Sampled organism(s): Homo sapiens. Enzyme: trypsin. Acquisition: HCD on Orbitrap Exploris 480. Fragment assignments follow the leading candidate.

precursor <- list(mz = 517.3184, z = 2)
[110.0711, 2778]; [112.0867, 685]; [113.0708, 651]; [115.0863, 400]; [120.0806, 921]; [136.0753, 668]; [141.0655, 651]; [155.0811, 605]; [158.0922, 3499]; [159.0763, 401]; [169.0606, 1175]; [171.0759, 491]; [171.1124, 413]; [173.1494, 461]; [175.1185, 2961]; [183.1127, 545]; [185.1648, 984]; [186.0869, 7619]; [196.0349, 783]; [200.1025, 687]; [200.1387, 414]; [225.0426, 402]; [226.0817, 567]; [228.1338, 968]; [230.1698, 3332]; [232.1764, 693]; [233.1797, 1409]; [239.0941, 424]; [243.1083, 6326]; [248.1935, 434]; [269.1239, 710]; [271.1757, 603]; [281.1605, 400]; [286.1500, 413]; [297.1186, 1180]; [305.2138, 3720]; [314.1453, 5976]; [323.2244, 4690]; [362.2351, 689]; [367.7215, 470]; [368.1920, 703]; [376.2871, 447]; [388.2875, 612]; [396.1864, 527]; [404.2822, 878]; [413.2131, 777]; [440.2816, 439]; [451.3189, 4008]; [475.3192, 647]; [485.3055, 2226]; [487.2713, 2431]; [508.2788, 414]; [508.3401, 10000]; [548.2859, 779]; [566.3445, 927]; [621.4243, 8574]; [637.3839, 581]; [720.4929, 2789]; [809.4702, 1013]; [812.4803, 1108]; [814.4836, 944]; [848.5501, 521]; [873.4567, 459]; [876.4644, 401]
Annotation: 158.0922 (a2), 169.0606 (b2-17), 171.1124 (int. AV), 186.0869 (b2), 200.1025 (int. AGA), 226.0817 (b3-17), 228.1338 (int. GAV), 243.1083 (b3), 286.1500 (a4), 297.1186 (b4-17), 305.2138 (cleaved tag), 314.1453 (b4), 396.1864 (b5-17), 413.2131 (b5), 451.3189 (y1), 508.3401 (y2), 621.4243 (y3), 720.4929 (y4), 848.5501 (y6)
Peptide candidates:
1) NAGAVIGK[TMTpro], very strong, 99%
Calculated mass: 1032.6252 Da | Precursor error: -2.9 ppm | Share of listed intensity explained: 58% | Backbone bonds with an ion: 6 of 7 | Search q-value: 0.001 | Source protein: Heterogeneous nuclear ribonucleoprotein K (HNRNPK, P61978) | Organism: Homo sapiens | Residues the ladder does not order: N1-A2